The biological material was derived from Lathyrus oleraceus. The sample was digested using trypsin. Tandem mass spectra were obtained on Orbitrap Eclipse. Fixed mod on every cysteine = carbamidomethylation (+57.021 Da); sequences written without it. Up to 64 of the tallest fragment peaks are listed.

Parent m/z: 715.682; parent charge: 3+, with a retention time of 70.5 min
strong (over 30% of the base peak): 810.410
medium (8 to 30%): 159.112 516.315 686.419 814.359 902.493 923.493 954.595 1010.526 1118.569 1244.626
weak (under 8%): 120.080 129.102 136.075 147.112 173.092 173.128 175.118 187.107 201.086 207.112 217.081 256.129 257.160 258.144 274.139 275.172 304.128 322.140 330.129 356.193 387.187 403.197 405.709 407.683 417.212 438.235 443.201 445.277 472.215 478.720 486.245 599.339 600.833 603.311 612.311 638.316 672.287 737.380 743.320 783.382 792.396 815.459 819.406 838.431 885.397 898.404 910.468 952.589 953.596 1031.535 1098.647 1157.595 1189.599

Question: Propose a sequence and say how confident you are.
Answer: AEEEAAAAAAAASESEGIAGIQK
Certainty: 0.99

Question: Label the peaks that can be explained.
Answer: 129.102 y(1)-H2O | 147.112 y(1) | 173.092 a(2) | 201.086 b(2) | 257.160 y(2)-H2O | 258.144 y(2)-NH3 | 275.172 y(2) | 330.129 b(3) | 445.277 y(4) | 516.315 y(5) | 672.287 b(7) | 686.419 y(7) | 737.380 y(16)^2 | 743.320 b(8) | 814.359 b(9) | 815.459 y(8) | 885.397 b(10) | 902.493 y(9) | 1031.535 y(10) | 1118.569 y(11) | 1189.599 y(12)
Probably mixed in: IGSEIVIDSCCATVAEYQK (3+, m/z 715.01): 387.187 b(4) | 438.235 y(3) | 599.339 b(6) | 638.316 y(5) | 838.431 y(7)